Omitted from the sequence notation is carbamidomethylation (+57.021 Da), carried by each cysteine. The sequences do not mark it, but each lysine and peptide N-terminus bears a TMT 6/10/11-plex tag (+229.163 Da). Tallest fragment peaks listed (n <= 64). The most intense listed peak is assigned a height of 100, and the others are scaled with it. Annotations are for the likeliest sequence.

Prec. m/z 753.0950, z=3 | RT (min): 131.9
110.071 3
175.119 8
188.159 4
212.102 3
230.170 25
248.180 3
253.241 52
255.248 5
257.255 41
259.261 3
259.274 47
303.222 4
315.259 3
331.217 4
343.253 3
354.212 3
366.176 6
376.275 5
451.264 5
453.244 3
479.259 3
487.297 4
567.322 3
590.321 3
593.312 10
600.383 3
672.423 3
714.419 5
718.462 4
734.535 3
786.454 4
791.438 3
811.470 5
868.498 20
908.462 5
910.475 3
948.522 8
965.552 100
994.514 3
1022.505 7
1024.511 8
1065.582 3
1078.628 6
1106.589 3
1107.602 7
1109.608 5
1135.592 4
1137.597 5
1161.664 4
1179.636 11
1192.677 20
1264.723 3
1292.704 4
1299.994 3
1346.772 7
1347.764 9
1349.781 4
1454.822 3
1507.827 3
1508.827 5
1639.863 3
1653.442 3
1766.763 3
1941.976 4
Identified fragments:
* 965.55 = y9+
* 230.17 = cleaved tag
* 1192.68 = y11+
* 868.50 = y8+
* 1179.64 = b6+
* 593.31 = b3+
* 948.52 = y9-NH3+
* 175.12 = y1+
* 1078.63 = y10+
* 366.18 = PGPN internal
* 811.47 = y7+
* 714.42 = y6+
* 487.30 = y4+
* 331.22 = b1+
* 303.22 = a1+
* 1292.70 = b7+
* 600.38 = y5+
* 1264.72 = a7+
* 1065.58 = b5+
* 479.26 = PGPNI internal
* 590.32 = b6++
* 1639.86 = b11-H2O+
Interpretation: TFDKDNIPGPNIAQIR
P(correct): 0.99
Modified residues: only the fixed ones; Elemental formula: C95[13C]8H167N25[15N]2O29; Calculated monoisotopic mass: 2256.2632 Da; Precursor error: -0.0 ppm; Bond coverage: 11 of 15; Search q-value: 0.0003; Measured neutral mass: 2256.263 Da; Order not fixed by the main ion series: F2-D3, K4-D5, A13-I15

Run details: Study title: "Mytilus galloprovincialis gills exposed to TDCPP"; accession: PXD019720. The sample was obtained from Mytilus galloprovincialis. Experimental condition: run type: fraction series; material: gills; mixed conditions: control, solvent control (acetone) and TDCPP 10 µg/L at 7 and 28 days; extract: high pH reversed-phase peptide fraction; fraction: fraction 6. Enzyme used for proteolysis: trypsin. Instrument for these spectra: LTQ Orbitrap Elite.